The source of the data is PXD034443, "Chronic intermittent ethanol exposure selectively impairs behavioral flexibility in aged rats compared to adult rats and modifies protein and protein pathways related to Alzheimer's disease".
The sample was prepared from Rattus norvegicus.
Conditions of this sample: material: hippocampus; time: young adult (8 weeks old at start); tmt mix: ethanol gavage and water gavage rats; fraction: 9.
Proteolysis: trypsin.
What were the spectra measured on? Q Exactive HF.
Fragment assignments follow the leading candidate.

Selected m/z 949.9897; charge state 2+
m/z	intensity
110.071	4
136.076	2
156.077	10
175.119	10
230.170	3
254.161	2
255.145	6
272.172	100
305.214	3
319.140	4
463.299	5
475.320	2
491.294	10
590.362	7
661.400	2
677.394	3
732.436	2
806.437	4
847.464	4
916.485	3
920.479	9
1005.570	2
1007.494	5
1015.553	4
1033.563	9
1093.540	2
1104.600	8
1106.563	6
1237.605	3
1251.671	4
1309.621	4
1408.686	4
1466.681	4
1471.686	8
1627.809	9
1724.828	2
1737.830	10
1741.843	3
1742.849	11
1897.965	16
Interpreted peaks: 175.12: y1 +R; 272.17: y2 +P; 1093.54: y10; 1309.62: y12 +SE; 1408.69: y13 +V; 491.29: b1 +[TMTpro]-W; 590.36: b2 +V; 677.39: b3 +S; 806.44: b4 +E; 920.48: b5 +N; 1033.56: b6 +I; 1104.60: b7 +A; 1251.67: b8 +F; 1627.81: b12; 254.16: y2-H2O; 255.15: y2-NH3; 1015.55: b6-H2O; 463.30: a1; 1005.57: a6; 305.21: cleaved tag
Peptide call: [TMTpro]-WVSENIAFFGGDPR
Match probability: 99%
Modifications: a TMTpro tag on the N-terminus
Intensity explained: 66%
Bond coverage: 10 of 13
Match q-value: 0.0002
Precursor neutral mass: 1897.965 Da